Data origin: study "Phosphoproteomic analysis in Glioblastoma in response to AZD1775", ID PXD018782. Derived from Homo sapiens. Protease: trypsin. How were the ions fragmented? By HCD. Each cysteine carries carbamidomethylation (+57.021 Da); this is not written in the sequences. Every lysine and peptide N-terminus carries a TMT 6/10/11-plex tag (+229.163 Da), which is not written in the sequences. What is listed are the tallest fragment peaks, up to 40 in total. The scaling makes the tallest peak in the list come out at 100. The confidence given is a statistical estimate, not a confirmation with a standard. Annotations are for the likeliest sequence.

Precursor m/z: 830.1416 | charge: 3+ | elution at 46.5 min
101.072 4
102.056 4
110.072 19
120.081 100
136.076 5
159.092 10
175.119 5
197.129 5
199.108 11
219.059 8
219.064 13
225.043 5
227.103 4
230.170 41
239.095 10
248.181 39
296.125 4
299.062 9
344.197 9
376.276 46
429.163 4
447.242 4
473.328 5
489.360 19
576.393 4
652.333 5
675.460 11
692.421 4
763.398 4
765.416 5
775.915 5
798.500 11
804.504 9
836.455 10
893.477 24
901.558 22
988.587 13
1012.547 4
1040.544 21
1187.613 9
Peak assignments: imm(F) (120.081) | y1 (376.276) | whole tag (230.170) | b6 (893.477) | y6 (901.558) | b7 (1040.544) | y2 (489.360) | y7 (988.587) | y4 (675.460) | internal PE-CO (199.108) | b5 (836.455) | y5 (804.504) | b8 (1187.613) | b3 (652.333) | imm(Y) (136.076) | b4 (765.416) | internal PE (227.103) | imm(E) (102.056) | a7 (1012.547)
Ranking:
  VCYIAGFFLTVSPESVLK	99%
PTMs: only the fixed ones
Calculated mass: 2487.3853 Da
Intensity explained: 67%
Bond coverage: 12 of 17
Protein: Adenosine kinase (ADK, P55263)
Position in protein: 181-198
Taxon: Homo sapiens
Measured neutral mass: 2487.403 Da
Order not fixed by the main ion series: V1-Y3, L9-V11, S15-V16